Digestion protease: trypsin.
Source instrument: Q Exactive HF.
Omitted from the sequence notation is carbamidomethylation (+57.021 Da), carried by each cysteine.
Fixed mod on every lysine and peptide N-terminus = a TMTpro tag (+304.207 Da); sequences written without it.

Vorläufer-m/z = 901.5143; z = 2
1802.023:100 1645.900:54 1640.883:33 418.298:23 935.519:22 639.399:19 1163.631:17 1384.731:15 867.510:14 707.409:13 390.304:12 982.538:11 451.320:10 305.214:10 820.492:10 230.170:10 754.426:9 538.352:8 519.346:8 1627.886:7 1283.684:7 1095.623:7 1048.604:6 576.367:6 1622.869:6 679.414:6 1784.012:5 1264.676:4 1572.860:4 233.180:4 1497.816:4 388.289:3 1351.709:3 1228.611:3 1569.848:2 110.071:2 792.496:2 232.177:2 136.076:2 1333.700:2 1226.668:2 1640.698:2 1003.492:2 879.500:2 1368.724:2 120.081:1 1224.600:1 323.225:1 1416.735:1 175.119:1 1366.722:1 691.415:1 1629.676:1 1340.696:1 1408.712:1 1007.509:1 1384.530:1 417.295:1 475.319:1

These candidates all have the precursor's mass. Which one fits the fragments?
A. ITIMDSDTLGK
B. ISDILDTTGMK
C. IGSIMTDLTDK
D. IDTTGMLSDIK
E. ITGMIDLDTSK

The answer is E, ITGMIDLDTSK.

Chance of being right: 99%
What each peak is:
  451.32 y1
  538.35 y2
  639.40 y3
  754.43 y4
  867.51 y5
  982.54 y6
  1095.62 y7
  1226.67 y8
  1283.68 y9
  1384.73 y10
  418.30 b1
  519.35 b2
  576.37 b3
  707.41 b4
  820.49 b5
  935.52 b6
  1048.60 b7
  1163.63 b8
  1264.68 b9
  1351.71 b10
  1366.72 y10-H2O
  1333.70 b10-H2O
  390.30 a1
  679.41 a4
  792.50 a5
  1802.02 precursor
  305.21 tag ion